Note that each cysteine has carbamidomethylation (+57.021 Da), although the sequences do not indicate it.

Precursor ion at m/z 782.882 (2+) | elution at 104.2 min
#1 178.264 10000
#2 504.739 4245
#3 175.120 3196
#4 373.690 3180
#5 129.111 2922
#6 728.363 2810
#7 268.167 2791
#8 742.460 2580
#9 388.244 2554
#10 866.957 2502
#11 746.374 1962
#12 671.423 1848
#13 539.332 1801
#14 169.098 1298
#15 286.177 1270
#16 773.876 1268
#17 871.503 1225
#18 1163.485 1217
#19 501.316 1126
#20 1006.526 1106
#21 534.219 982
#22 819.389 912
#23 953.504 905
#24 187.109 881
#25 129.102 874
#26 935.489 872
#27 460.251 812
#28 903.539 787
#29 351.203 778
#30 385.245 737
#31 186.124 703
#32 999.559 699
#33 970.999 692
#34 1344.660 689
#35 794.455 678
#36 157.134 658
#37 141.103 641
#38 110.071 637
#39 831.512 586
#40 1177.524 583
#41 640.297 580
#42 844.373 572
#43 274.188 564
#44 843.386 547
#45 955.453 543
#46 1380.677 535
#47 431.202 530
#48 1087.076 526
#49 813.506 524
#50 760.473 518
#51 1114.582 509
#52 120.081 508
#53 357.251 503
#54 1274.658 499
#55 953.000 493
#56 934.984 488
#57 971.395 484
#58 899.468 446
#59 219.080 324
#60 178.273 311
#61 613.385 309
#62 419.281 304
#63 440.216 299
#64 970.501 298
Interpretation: VSVVGDFN(deam)GWDGRR
Estimated probability: 99%
Mods: deamidation on N8
Share of listed intensity explained: 38%
Species: Rhizobium etli
Observed mass: 1563.749 Da
Residues the ladder does not order: V1-S2, G5-D6, G9-D11, G12-R13
Annotation: 120.08 F immonium; 169.10 b2-18; 175.12 y1; 187.11 b2; 268.17 b3-18; 286.18 b3; 357.25 a4; 385.25 b4; 388.24 y3; 431.20 y7(2+); 504.74 y8(2+); 640.30 y11(2+); 728.36 y6-18; 746.37 y6; 773.88 prec-18(2+); 819.39 b8; 843.39 y7-18; 844.37 y7-17; 1163.49 y10-17; 1177.52 b11

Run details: Organism of origin: Rhizobium etli CFN 42. Experimental condition: strain: CFN42; material: bacteroids from root nodules; setting: symbiosis with Phaseolus vulgaris; time: 18 days post-inoculation. The peptides come from proteins digested with trypsin. Spectra from LTQ, fragmentation method HCD.